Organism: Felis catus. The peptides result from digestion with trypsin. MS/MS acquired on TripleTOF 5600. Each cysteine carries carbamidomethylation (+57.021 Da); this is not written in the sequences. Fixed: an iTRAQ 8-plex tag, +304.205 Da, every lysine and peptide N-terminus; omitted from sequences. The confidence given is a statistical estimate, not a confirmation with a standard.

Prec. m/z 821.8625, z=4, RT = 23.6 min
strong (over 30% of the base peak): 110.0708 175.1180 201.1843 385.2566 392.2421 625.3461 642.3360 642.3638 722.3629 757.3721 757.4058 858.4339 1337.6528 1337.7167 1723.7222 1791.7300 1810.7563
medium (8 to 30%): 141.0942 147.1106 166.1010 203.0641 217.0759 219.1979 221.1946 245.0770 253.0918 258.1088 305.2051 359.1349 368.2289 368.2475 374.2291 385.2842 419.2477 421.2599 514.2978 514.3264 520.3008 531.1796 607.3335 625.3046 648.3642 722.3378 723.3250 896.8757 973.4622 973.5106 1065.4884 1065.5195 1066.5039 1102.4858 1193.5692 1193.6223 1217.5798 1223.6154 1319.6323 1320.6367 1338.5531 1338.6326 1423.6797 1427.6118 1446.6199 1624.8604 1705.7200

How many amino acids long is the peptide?
Peptide length = 26 residues.

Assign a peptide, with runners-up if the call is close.
SQSDLDDQHDYDSVASDEDTDQEPLR
Confidence: 0.99

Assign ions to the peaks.
Imm-H 110.0708
y1 175.1180
int SD 203.0641
int DE 245.0770
int HD 253.0918
int QE 258.1088
y3-17 368.2289
y3 385.2566
b1 392.2421
y4 514.2978
b2 520.3008
int HDYD 531.1796
b3 607.3335
y5 642.3638
b4 722.3629
b10^2 723.3250
y6 757.3721
y7 858.4339
b13-18^2 896.8757
y8 973.4622
b7 1065.4884
y9 1102.4858
b8 1193.5692
b10-18 1427.6118
b12-18 1705.7200
b12 1723.7222
b13 1810.7563

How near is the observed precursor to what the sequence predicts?
The computed m/z is 821.8618; the error is therefore +0.9 ppm.

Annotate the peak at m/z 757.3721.
That's y6 at m/z 757.3721, in other words the last 6 residues (DQEPLR), charge 1+.

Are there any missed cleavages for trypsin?
Count: 0.

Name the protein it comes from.
Arf-GAP domain-containing protein (GIT1, A0ABI8ABX5), residues 382 to 407.